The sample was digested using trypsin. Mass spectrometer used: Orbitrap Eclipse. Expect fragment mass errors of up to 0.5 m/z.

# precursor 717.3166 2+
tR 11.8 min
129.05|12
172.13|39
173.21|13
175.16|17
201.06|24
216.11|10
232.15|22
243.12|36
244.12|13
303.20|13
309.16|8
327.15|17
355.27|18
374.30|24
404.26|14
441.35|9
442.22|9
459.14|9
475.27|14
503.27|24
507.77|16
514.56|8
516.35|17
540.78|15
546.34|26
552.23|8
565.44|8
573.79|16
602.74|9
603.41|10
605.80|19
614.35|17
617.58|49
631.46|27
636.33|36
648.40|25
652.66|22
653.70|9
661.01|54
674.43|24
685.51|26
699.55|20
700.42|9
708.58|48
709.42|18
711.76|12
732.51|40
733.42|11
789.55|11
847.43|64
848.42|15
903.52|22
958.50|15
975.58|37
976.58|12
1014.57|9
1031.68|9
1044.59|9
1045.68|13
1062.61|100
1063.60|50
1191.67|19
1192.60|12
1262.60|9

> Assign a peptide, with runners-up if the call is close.
GNAESQDTQEAAGR, 99%

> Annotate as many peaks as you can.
[(172.13, "b2"), (175.16, "y1"), (232.15, "y2"), (243.12, "b3"), (303.20, "y3"), (355.27, "b4-17"), (374.30, "y4"), (441.35, "b5-18"), (459.14, "b5"), (503.27, "y5"), (614.35, "y6-17"), (631.46, "y6"), (708.58, "prec-18^2"), (732.51, "y7"), (733.42, "y7 13C"), (847.43, "y8"), (848.42, "y8 13C"), (958.50, "y9-17"), (975.58, "y9"), (976.58, "y9 13C"), (1044.59, "y10-18"), (1062.61, "y10"), (1063.60, "y10 13C"), (1191.67, "y11"), (1192.60, "y11 13C"), (1262.60, "y12")]

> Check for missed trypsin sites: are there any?
There are none.

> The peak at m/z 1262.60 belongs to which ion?
m/z 1262.60 is y12: the last 12 residues (AESQDTQEAAGR), charge 1+.

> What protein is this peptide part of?
Uncharacterized protein (TGME49_253140, S8F7L6), residues 1103 to 1116.

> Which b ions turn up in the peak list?
b2, b3 and b5.